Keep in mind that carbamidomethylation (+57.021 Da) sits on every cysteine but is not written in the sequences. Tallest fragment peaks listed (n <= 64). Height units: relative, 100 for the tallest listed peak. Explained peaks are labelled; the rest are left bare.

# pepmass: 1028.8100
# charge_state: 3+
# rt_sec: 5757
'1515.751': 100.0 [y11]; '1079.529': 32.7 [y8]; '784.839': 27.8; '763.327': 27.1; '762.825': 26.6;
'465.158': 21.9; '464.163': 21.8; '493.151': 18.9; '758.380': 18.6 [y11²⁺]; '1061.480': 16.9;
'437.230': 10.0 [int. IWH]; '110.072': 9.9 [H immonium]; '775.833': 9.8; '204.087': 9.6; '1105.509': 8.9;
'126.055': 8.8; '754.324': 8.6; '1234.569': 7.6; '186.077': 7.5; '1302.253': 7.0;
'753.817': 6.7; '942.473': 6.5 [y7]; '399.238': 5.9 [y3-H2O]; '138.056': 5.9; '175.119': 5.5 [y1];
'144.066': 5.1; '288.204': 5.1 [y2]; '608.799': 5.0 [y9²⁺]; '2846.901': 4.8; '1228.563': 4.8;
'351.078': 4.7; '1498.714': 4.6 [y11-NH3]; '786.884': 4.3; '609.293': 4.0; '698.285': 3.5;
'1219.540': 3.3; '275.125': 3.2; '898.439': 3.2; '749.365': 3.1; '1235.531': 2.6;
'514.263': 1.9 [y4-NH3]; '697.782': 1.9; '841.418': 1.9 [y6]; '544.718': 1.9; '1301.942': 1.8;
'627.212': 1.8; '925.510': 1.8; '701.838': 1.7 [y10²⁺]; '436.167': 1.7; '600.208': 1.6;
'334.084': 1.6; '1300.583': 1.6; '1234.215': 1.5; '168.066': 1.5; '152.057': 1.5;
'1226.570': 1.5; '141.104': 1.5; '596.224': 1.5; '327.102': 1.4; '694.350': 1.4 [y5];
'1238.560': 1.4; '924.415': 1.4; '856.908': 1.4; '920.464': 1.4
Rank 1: EHGIITNWDDMEKIWHHTFYNELR
Match confidence: very likely, 90%

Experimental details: The sample is from Homo sapiens. Sample conditions: material: cells; extract: HLA class I bound peptides (immunoprecipitation); fraction: SCX fraction 3. Fragmentation type: HCD.